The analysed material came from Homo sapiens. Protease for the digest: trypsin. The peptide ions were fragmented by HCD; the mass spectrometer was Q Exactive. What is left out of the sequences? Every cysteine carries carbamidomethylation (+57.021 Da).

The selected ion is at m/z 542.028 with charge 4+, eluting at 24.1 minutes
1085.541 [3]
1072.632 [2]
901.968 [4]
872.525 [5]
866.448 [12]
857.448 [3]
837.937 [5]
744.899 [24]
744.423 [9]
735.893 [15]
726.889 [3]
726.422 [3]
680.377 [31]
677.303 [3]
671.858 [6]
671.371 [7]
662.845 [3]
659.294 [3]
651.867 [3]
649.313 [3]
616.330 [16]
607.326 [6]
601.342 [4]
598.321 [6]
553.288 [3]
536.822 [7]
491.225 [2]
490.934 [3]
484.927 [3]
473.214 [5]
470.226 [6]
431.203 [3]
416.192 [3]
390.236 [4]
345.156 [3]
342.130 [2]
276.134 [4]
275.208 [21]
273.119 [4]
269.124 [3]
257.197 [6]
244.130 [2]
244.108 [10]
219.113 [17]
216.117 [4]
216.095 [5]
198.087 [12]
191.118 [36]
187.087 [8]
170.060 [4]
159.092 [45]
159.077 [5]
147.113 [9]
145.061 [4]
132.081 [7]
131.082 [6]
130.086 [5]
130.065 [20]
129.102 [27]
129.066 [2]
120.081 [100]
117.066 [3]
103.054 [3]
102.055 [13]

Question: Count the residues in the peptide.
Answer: The peptide has 20 residues.

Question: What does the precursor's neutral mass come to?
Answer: 2164.083 Da, found by subtracting 1.00728 from the m/z and multiplying the difference by 4.

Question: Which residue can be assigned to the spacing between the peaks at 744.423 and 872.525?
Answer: gap=128.102; residue=lysine (K); residue mass=128.095

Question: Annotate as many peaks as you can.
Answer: E immonium = 102.06; internal GS-CO = 117.07; F immonium = 120.08; internal AG = 129.07; y1-H2O = 129.10; y1-NH3 = 130.09; internal SA-CO = 131.08; internal GS = 145.06; y1 = 147.11; internal SA = 159.08; W immonium = 159.09; a2 = 191.12; b2 = 219.11; internal GW = 244.11; internal DK = 244.13; y2-H2O = 257.20; internal GSAG = 273.12; y2 = 275.21; b3 = 276.13; internal PED = 342.13; b4-H2O = 345.16; y3 = 390.24; b5-H2O = 416.19; internal KPED = 470.23; b6-H2O = 473.21; b6 = 491.23; y9^2 = 536.82; y5-H2O = 598.32; y10^2 = 601.34; y5 = 616.33; a7 = 649.31; y11^2 = 651.87; b7-H2O = 659.29; y12-H2O^2 = 671.37; y12-NH3^2 = 671.86; b7 = 677.30; y12^2 = 680.38; y13-H2O^2 = 735.89; y6 = 744.42; y13^2 = 744.90; y14^2 = 837.94; y15-H2O^2 = 857.45; y15^2 = 866.45; y7 = 872.53; y16^2 = 901.97; y9 = 1072.63

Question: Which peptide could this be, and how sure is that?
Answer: FAGSAGWEGTESLKKPEDKK
How sure: confident, 99%